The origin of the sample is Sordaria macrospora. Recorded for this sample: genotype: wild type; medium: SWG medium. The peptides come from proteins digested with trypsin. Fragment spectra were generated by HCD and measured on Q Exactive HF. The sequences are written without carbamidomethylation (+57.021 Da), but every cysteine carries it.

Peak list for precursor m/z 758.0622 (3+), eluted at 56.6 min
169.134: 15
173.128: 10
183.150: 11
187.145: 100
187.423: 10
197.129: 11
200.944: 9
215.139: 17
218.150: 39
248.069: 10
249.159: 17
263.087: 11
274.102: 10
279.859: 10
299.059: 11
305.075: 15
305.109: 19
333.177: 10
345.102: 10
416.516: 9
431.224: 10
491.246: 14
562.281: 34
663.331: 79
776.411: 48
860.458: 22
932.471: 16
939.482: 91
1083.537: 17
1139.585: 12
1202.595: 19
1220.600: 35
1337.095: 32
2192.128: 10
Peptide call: IPVLGHADGLCSIYLTASADAK - very likely
Formula: C100H162N26O32S
Calculated mass: 2271.1569 Da
Explained intensity: 73%
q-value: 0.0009
Protein match: glutamate-5-semialdehyde dehydrogenase (SMACR_08386, A0A8S8ZL34)
Position in protein: 224-245
Organism: Sordaria macrospora
Measured neutral mass: 2271.165 Da
Stretches of unproven order: I1-G9, L10-C11, S18-A19, A21-K22
Fragment assignments: internal LT-CO (187.15), y9 (939.48), y7 (663.33), y8 (776.41), y2 (218.15), b12 (1220.60), y6 (562.28), b9 (860.46), b12-H2O (1202.60), internal LT (215.14), internal PV-CO (169.13), y5 (491.25), y11 (1139.59), a2 (183.15), internal PV (197.13), internal SAD (274.10), y3 (333.18), internal CS (248.07)